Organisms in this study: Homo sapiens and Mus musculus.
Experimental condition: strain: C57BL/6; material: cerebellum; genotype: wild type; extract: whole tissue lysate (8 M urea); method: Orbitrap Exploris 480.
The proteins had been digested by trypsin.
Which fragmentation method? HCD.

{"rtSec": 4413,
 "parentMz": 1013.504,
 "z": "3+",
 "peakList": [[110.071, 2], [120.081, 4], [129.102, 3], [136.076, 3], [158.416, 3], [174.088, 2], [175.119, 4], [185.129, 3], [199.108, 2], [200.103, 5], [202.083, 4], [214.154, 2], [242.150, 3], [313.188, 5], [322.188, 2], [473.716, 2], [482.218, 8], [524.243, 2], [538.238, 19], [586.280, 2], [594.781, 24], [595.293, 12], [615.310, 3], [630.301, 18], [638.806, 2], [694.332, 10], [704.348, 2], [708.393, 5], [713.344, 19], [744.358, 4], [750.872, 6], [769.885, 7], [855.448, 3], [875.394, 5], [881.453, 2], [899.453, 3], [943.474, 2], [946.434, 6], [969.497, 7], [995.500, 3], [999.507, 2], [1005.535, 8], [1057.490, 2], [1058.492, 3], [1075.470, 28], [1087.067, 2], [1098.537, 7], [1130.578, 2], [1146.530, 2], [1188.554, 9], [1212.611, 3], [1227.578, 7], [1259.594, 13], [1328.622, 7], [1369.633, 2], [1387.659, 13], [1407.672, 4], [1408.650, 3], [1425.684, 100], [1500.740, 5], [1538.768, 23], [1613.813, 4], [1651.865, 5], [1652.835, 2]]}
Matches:
1. NSDGKIEMAELAQILPTEENFLLC[Carbamidomethyl]FR (99%)
PTMs: carbamidomethylation on C24
Theoretical neutral mass: 3037.4889 Da
Intensity explained: 90%
Backbone bonds with an ion: 21 of 25
Observed mass: 3037.490 Da
Peak identities: 175.12 = y1 +R; 322.19 = y2 +F; 482.22 = y3 +C[Carbamidomethyl]; 595.29 = y4 +L; 708.39 = y5 +L; 855.45 = y6 +F; 969.50 = y7 +N; 1098.54 = y8 +E; 1227.58 = y9 +E; 1328.62 = y10 +T; 1425.68 = y11 +P; 713.34 = y11++; 1538.77 = y12 +L; 769.89 = y12++; 1651.87 = y13 +I; 1212.61 = y20++; 202.08 = b2 +NS; 615.31 = b6; 744.36 = b7 +E; 875.39 = b8 +M; 946.43 = b9 +A; 473.72 = b9++; 1075.47 = b10 +E; 538.24 = b10++; 1188.55 = b11 +L; 594.78 = b11++; 1259.59 = b12 +A; 630.30 = b12++; 1387.66 = b13 +Q; 694.33 = b13++; 1500.74 = b14 +I; 750.87 = b14++; 1613.81 = b15 +L; 1407.67 = y11-H2O; 1408.65 = y11-NH3; 704.35 = y11-H2O++; 881.45 = y14-H2O++; 1369.63 = b13-H2O; 174.09 = a2; 185.13 = internal LA; 199.11 = internal PT; 200.10 = internal AQ; 214.15 = internal QI-CO; 242.15 = internal QI; 313.19 = internal LAQ; 120.08 = imm(F)